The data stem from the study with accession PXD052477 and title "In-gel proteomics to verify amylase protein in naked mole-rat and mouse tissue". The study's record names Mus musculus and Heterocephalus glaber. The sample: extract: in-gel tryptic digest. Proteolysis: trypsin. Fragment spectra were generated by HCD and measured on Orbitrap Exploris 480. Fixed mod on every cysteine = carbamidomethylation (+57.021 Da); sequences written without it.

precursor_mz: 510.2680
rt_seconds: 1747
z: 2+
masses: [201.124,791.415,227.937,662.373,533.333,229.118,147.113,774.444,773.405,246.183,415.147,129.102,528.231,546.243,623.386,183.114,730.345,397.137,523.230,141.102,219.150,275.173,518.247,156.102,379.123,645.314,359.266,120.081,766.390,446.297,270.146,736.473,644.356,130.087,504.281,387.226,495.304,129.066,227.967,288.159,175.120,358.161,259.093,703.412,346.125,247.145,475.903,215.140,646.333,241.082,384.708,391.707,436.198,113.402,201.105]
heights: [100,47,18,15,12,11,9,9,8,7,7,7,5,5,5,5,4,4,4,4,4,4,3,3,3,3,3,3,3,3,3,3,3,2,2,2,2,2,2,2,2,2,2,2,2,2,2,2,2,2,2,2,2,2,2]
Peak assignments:
y1	147.113
y2	246.183
y3	359.266
y4	446.297
y5	533.333
y6	662.373
y7	791.415
b2	229.118
b3	358.161
y1-H2O	129.102
y1-NH3	130.087
y4-NH3(2+)	215.140
y6-H2O	644.356
y7-H2O	773.405
a2	201.124
internal EE-H2O	241.082
internal EE	259.093
internal EES	346.125
internal SSLV	387.226
Assignment: DIEESSLVK
Est. probability: 0.99
PTMs: none | Elemental formula: C43H74N10O18 | Calculated mass: 1018.5183 Da | Precursor error: +3.1 ppm | Bond coverage: 7 of 8 | Residues whose order the peaks leave open: D1-I2